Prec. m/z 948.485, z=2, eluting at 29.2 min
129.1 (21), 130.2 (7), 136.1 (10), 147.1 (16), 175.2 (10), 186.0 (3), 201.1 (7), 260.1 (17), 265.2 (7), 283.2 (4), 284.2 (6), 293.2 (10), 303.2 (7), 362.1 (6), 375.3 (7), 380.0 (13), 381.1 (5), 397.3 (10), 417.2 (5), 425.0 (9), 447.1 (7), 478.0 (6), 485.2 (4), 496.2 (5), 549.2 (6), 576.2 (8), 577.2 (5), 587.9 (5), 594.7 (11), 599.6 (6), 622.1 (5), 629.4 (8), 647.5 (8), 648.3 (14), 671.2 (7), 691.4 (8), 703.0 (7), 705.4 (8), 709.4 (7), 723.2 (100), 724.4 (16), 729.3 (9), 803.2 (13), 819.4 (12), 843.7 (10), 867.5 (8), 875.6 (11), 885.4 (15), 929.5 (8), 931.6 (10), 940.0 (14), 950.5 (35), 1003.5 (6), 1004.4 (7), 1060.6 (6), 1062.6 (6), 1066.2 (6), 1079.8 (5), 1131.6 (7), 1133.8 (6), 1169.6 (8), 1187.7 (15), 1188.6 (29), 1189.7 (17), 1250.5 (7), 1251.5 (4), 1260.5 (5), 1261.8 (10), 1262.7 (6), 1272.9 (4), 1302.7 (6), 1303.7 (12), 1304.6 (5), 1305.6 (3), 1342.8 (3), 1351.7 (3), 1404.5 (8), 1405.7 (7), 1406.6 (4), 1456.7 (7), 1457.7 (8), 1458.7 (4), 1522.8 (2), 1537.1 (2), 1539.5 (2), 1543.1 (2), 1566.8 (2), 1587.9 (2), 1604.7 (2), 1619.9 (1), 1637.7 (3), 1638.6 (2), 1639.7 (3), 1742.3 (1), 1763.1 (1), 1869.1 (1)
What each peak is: y1-H2O+ at 129.1; y1+ at 147.1; y2+ at 260.1; a2+ at 265.2; b2+ at 293.2; b3-H2O+ at 362.1; y3+ at 375.3; b3+ at 380.0; b3+ isotope at 381.1; b5-H2O+ at 576.2; y11++ at 594.7; y6-H2O+ at 629.4; y6+ at 647.5; b6-H2O+ at 691.4; b6+ at 709.4; y8+ at 875.6; b9-NH3+ at 1004.4; y11-H2O+ at 1169.6; y11+ at 1187.7; y12+ at 1302.7
Sequence: YESLTDPSKLDSGKDLK
P(correct): 99%
Competing matches: none found
Modified residues: none
Elemental formula: C82H134N20O31
Theoretical neutral mass: 1894.9524 Da
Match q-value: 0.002
Order not shown by the fragments: Y1-E2, L4-T5, P7-K9, L10-D11, S12-K14

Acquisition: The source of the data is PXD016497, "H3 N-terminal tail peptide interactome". This one is from Xenopus laevis. Sample conditions: material: egg extract; extract: biotinylated H3.3 N-terminal tail peptide pull-down, streptavidin beads. The peptides result from digestion with trypsin. Which instrument and fragmentation? Orbitrap Fusion and HCD. Fragment m/z values are accurate only to about 0.5.